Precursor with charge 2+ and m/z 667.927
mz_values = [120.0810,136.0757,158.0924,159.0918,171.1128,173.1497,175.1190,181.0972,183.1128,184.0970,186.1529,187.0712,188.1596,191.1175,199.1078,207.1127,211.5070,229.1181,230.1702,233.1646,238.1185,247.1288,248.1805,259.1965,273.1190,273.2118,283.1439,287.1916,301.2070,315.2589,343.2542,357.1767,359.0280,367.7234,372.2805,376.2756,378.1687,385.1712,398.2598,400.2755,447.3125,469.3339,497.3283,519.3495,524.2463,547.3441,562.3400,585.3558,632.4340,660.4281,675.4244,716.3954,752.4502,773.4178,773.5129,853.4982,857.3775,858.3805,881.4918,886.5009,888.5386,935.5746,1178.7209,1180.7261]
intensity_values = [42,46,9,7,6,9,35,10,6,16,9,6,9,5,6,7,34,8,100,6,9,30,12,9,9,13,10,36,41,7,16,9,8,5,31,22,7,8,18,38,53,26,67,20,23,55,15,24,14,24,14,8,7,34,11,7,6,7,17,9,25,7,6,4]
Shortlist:
1) (+229.16)-GLFIIDAK(+229.16)	99%
Modified residues: a TMT 6/10/11-plex tag on the N-terminus and a TMT 6/10/11-plex tag on K8; Molecular formula: C58[13C]8H109N11[15N]2O15; Monoisotopic mass: 1333.8375 Da; Cleavages seen: 7 of 7; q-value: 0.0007; Protein: Peroxiredoxin-2 (Prdx2, Q61171); Protein positions: 128-135; Taxon: Mus musculus; Measured neutral mass: 1333.839 Da; Stretches of unproven order: none
Annotation: 120.0810: Imm-F; 230.1702: whole tag; 259.1965: a_1; 287.1916: b_1; 372.2805: a_2; 376.2756: y_1; 400.2755: b_2; 447.3125: y_2; 519.3495: a_3; 547.3441: b_3; 562.3400: y_3; 632.4340: a_4; 660.4281: b_4; 675.4244: y_4; 773.5129: b_5; 888.5386: b_6; 935.5746: y_6
Probable co-eluting peptide: (+229.16)-APVPTGEVYFADSFDR/3 at m/z 667.34, with 175.1190: y_1; 398.2598: b_2; 497.3283: b_3; 524.2463: y_4; 752.4502: b_6; 857.3775: y_7; 881.4918: b_7

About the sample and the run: The sample derives from Mus musculus. The sample: material: liver. Digest: trypsin. Instrument: Q Exactive HF.